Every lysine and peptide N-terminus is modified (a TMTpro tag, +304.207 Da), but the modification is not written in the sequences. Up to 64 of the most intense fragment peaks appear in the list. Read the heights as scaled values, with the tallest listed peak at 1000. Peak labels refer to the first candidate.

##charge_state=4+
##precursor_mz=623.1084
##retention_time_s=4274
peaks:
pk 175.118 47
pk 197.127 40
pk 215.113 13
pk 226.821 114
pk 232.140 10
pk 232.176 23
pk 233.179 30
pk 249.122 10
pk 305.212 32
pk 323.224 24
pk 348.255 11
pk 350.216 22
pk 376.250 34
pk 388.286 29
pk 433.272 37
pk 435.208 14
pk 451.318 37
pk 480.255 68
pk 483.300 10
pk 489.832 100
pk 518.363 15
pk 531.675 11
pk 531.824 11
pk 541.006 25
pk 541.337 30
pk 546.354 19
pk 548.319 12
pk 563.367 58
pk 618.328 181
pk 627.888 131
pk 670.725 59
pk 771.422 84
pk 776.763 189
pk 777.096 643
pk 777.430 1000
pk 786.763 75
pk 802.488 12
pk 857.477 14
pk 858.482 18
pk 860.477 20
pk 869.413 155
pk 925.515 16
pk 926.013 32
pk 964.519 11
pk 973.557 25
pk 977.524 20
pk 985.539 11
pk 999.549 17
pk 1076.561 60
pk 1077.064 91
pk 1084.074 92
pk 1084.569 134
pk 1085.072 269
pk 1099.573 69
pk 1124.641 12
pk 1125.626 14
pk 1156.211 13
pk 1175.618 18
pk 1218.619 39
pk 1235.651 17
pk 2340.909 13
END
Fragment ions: 175.118 (y(1)), 215.113 (y(2)-NH3), 232.140 (y(2)), 305.212 (cleaved tag), 348.255 (a(1)), 376.250 (b(1)), 433.272 (b(2)), 435.208 (y(7)++), 480.255 (y(4)), 489.832 (b(4)++), 518.363 (a(3)), 541.006 (b(9)+++), 541.337 (b(9)+++ M+1), 546.354 (b(3)), 563.367 (b(5)++), 618.328 (y(10)++), 627.888 (b(6)++), 670.725 (b(12)+++), 802.488 (b(9)-NH3++), 869.413 (y(7)), 1218.619 (y(10)-NH3), 1235.651 (y(10))
Best match: AGIKFEPIRPYEFTGR [0.99]
Calculated monoisotopic mass: 2488.4088 Da; Share of listed intensity explained: 25%; Bond coverage: 10 of 15; Observed mass: 2488.404 Da

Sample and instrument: Proteolysis: trypsin. The data come from Orbitrap Fusion Lumos.